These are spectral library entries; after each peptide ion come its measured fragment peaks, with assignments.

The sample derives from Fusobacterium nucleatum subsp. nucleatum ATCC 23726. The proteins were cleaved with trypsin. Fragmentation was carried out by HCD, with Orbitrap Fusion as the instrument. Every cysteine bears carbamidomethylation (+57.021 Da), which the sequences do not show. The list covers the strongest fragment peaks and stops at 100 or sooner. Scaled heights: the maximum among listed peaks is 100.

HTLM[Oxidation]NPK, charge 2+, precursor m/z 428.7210
98.0962 2
98.9838 3
110.0543 4
110.0710 100 Imm-H
110.0860 2
112.0869 4
113.0715 2
116.0706 2
120.0808 3
128.0702 2
129.1021 18 y(1)-H2O
130.0856 5 y(1)-NH3
136.0757 5
141.1037 2
147.1127 12 y(1)
155.0926 4
155.1176 3
156.0772 2
158.0926 8
166.0974 8
170.1375 2
171.2010 2
173.4252 13
173.4628 13
175.1188 95
175.1535 5
187.1458 2
193.1083 3
195.0832 5
199.1447 2
201.1256 4
211.1196 4 a(2)
215.1412 3
223.0741 3
226.1548 13 y(2)-H2O
227.1395 21 y(2)-NH3
229.1188 5
232.1398 3
239.1135 22 b(2)
244.1654 40 y(2)
255.1342 29
262.0873 4
269.1223 4
271.1551 3
272.1601 3
287.1353 4
296.1649 3
303.1777 8
304.1638 7
313.1512 9
341.1806 8 y(3)-NH3
352.1980 3 b(3)
358.2088 9 y(3)
359.0288 7
368.1942 8
375.1646 3
386.2003 6
387.2312 5
387.7168 15
391.1877 3
394.2028 4
396.7176 8
406.2134 4
411.2058 4
412.2192 24
417.2283 3
418.2171 3
419.7130 4 precursor-H2O++
424.2212 4
435.2184 4
441.2451 4 y(4)-CH4SO
470.2126 3
475.2356 3
486.2516 3
499.2284 5 b(4)
505.2473 5 y(4)
531.2651 6
534.7428 3
549.2643 5
554.3232 8
595.2593 4 b(5)-H2O
618.3293 4 y(5)
655.3758 21 y(6)-CH4SO
656.3695 6
665.3593 8
719.3842 6
Confidence in the match: 0.99

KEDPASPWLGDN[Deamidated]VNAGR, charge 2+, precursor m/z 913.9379
166.0877 3
169.0971 7 internal-PA
171.1117 5 internal-LG
172.2392 3
173.1290 8
173.4470 44
175.1193 12 y(1)
185.0922 4 internal-SP
199.1086 4
201.1239 14
213.0871 7 internal-DP
222.1196 4
228.1379 3
232.1395 3 y(2)
240.1352 13 b(2)-H2O
256.1324 12 internal-PAS
258.1449 6 b(2)
267.1348 8
284.1343 13
303.1796 10 y(3)
327.1750 3
345.1805 6 a(3)
355.1638 9 b(3)-H2O
356.1498 8 b(3)-NH3
371.1606 11 internal-DPAS
373.1739 52 b(3)
400.1901 6 y(4)-NH3
417.2244 7 y(4)
418.2205 4
442.1967 6
454.2238 4
460.2033 4
513.2645 6
516.2910 100 y(5)
523.2512 5 b(5)-H2O
541.2636 10 b(5)
585.3127 9
600.2914 12 y(11)++
610.2834 8 b(6)-H2O
613.3032 9
614.2987 6 y(6)-NH3
628.2961 24 b(6)
631.3199 63 y(6)
632.3141 18
684.3008 4 internal-PWLGDN[Deamidated]
727.8565 5 y(14)++
728.3624 7 y(14)++ isotope
729.3163 5 y(7)-NH3
803.3663 42 y(8)
849.4175 4
896.4648 7
904.9384 7 precursor-H2O++
909.4275 5
916.4541 21 y(9)
917.4410 11
1024.5201 6 b(9)
1102.5262 12 y(10)
1103.5522 7
1197.5852 6
1198.5966 7
1199.5841 93 y(11)
1268.5669 7
1286.6215 22 y(12)
1311.5836 5 b(12)
1312.6057 6
1357.6311 9 y(13)
1358.6583 6
1398.7998 7
1453.8866 4
1454.7087 52 y(14)
1461.7831 5
1698.7864 5 y(16)
Confidence in the match: 0.99

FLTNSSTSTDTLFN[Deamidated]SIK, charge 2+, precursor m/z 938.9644
171.0760 6
173.4296 21
173.4681 7
181.0630 3
186.1227 4
188.1038 4 internal-TN-CO
197.1299 4 internal-LT-H2O
198.0884 5 internal-TN-H2O
199.0724 3
202.0826 13 internal-NS
215.1392 10 internal-LT
216.0985 31 internal-TN
217.0958 7
233.1658 100 a(2)
258.1091 6
260.1979 16 y(2)
261.1606 58 b(2)
285.1214 10 internal-TNS-H2O
286.1061 5
303.1319 14 internal-TNS
304.1296 5
327.1335 4
344.2001 12 b(3)-H2O
347.2299 52 y(3)
350.1395 4
355.1291 7
362.2082 16 b(3)
372.1548 7
387.1597 3
405.1687 8
413.2129 6
417.2134 5
427.2156 6
428.1923 4
431.2256 8
432.2032 4
435.2242 3
438.1607 5
444.2426 6 y(4)-H2O
445.2242 9 y(4)-NH3
455.1973 3
456.1821 7
458.2415 5 b(4)-H2O
459.2159 4 b(4)-NH3
462.2572 86 y(4)
463.2546 16
477.2375 3
500.2455 8
506.2119 4
518.2556 8
519.2433 4
528.2413 6
539.2077 3
542.2425 3
545.2665 4 b(5)-H2O
546.2609 4 b(5)-NH3
560.2278 3
563.2908 4 b(5)
565.2570 3
583.2807 5
591.3139 7 y(5)-H2O
593.2615 4
601.2888 5
609.3245 59 y(5)
615.2769 7
619.3027 4
620.2830 3
626.2499 4
644.2569 4
688.3124 3
704.3821 3
722.4069 20 y(6)
776.3208 5
805.4317 4 y(7)-H2O
823.4541 27 y(7)
920.4740 4 y(8)-H2O
1021.5324 4 y(9)-H2O
1039.5210 25 y(9)
1108.5596 5 y(10)-H2O
1109.5343 3 y(10)-NH3
1126.5568 38 y(10)
1128.5454 5
1209.5753 7
1210.6304 3
1227.6022 29 y(11)
1229.6423 6
1296.5959 6
1314.6321 26 y(12)
1383.6332 6
1384.6791 4
1401.6669 26 y(13)
1403.6830 5
1498.7102 6 y(14)-NH3
1499.6550 4
1515.6997 13 y(14)
1517.6696 4
1599.7504 6 y(15)-NH3
1600.6919 4 b(15)-NH3
1616.7404 11 y(15)
1618.7214 4
Confidence in the match: 0.99